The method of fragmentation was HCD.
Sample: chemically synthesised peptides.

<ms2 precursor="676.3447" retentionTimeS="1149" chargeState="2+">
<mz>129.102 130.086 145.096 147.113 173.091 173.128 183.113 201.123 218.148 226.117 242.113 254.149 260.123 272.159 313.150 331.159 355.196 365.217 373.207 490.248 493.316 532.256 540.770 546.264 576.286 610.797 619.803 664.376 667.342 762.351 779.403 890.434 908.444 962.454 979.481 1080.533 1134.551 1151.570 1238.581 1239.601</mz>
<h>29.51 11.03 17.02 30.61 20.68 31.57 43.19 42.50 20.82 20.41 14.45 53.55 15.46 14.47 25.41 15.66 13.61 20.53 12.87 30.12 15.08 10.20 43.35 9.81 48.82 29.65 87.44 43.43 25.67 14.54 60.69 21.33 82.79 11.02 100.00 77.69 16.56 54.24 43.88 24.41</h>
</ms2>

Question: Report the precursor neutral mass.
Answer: 1350.675 Da, obtained as 2 × (m/z − 1.00728).

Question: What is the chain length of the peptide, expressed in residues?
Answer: It contains 13 residues.

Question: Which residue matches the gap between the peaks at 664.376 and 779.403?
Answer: The gap comes to 115.027. The residue that fits is aspartate (D), residue mass 115.027.

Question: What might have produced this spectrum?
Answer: ISATAEDGNKFAK, firm

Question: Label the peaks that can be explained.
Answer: 129.102 -> y1-H2O | 130.086 -> y1-NH3 | 145.096 -> internal AT-CO | 147.113 -> y1 | 173.091 -> internal AT | 173.128 -> a2 | 183.113 -> b2-H2O | 201.123 -> b2 | 218.148 -> y2 | 242.113 -> internal SAT-H2O | 254.149 -> b3-H2O | 260.123 -> internal SAT | 272.159 -> b3 | 331.159 -> internal SATA | 355.196 -> b4-H2O | 365.217 -> y3 | 373.207 -> b4 | 490.248 -> y9 2+ | 493.316 -> y4 | 532.256 -> y10-NH3 2+ | 540.770 -> y10 2+ | 576.286 -> y11 2+ | 610.797 -> y12-H2O 2+ | 619.803 -> y12 2+ | 664.376 -> y6 | 667.342 -> parent-H2O 2+ | 779.403 -> y7 | 890.434 -> y8-H2O | 908.444 -> y8 | 962.454 -> y9-NH3 | 979.481 -> y9 | 1080.533 -> y10 | 1134.551 -> b11 | 1151.570 -> y11 | 1238.581 -> y12

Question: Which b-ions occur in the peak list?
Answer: b2, b3, b4 and b11.

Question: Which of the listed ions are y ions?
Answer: y1, y2, y3, y4, y6, y7, y8, y9, y10, y11 and y12.

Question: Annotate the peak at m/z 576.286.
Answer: That peak, m/z 576.286, is y11 2+: the last 11 residues (ATAEDGNKFAK), charge 2+.

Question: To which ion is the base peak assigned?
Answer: At m/z 979.481: y9, corresponding to the last 9 residues (AEDGNKFAK), charge 1+.